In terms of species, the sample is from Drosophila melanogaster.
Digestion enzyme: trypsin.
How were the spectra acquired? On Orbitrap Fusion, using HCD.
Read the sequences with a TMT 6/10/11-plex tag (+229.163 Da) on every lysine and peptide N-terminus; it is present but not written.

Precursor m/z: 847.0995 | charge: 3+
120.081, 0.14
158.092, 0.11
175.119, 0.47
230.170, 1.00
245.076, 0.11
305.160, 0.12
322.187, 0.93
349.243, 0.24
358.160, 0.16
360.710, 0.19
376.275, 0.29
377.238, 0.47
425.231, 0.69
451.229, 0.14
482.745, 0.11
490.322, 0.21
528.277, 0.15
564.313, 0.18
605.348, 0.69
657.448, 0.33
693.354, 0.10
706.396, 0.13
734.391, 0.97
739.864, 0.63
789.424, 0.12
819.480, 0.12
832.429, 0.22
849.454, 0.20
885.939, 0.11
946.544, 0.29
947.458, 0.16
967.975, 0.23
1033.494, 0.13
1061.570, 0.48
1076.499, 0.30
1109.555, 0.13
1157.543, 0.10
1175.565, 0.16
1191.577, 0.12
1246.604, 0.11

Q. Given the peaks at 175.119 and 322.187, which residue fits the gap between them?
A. That is a gap of 147.068, so it matches phenylalanine (F) (residue mass 147.068).

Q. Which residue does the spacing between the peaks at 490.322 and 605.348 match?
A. Between the peaks lies a gap of 115.026, matching aspartate (D), for which the residue mass is 115.027.

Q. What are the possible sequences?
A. FIDELVDTNAVEDERIEFR (0.99)

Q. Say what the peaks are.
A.
  120.081 imm F
  158.092 y1-NH3
  175.119 y1
  230.170 intact tag
  245.076 int DE
  305.160 y2-NH3
  322.187 y2
  349.243 a1
  358.160 int IDE
  360.710 y5 2+
  377.238 b1
  425.231 y6 2+
  451.229 y3
  482.745 y7 2+
  490.322 b2
  528.277 int ERIE
  564.313 y4
  605.348 b3
  706.396 a4
  734.391 b4
  739.864 y12 2+
  832.429 y6-NH3
  849.454 y6
  946.544 b6
  947.458 y7-NH3
  967.975 y16 2+
  1061.570 b7
  1076.499 y8-NH3
  1109.555 b17 2+
  1175.565 y9-NH3
  1246.604 y10-NH3

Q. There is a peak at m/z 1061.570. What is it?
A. m/z 1061.570 is assigned as b7, that is, the first 7 residues (FIDELVD), charge 1+.

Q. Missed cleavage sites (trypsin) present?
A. 1 left uncut: after R15.

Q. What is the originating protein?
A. Myomesin and myosin binding protein (MnM, Q9VZT8), residues 140 to 158.